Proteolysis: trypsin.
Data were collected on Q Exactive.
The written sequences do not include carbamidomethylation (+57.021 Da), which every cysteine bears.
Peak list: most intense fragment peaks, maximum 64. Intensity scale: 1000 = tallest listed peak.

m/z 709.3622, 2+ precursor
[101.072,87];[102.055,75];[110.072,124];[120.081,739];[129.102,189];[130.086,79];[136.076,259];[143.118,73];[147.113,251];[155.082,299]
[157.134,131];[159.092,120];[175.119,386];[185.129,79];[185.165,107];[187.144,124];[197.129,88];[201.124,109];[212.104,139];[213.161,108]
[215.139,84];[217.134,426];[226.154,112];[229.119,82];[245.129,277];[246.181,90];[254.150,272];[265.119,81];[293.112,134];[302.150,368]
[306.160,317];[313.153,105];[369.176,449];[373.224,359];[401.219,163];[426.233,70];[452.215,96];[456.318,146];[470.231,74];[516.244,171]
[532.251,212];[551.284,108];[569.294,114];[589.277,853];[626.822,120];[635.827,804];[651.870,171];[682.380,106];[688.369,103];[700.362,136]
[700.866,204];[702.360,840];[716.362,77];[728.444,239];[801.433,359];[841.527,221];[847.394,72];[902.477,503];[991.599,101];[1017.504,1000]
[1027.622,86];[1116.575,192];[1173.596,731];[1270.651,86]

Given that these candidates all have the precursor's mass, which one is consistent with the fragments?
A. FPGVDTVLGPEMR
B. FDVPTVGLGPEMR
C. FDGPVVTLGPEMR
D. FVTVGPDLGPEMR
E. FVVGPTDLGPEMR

A fits best.

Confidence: firm
Peaks accounted for: 102.055 = imm(E), 120.081 = imm(F), 155.082 = internal-PG, 175.119 = y1, 185.165 = internal-VL-CO, 201.124 = internal-TV, 213.161 = internal-VL, 217.134 = a2, 245.129 = b2, 254.150 = internal-PGV, 302.150 = b3, 306.160 = y2, 369.176 = internal-PGVD, 373.224 = a4, 401.219 = b4, 516.244 = b5, 532.251 = y4, 569.294 = internal-PGVDTV, 589.277 = y5, 626.822 = y12-H2O^2+, 635.827 = y12^2+, 688.369 = a7, 700.362 = parent-H2O^2+, 700.866 = parent-H2O^2+ iso1, 702.360 = y6, 716.362 = b7, 801.433 = y7, 902.477 = y8, 1017.504 = y9, 1116.575 = y10, 1173.596 = y11, 1270.651 = y12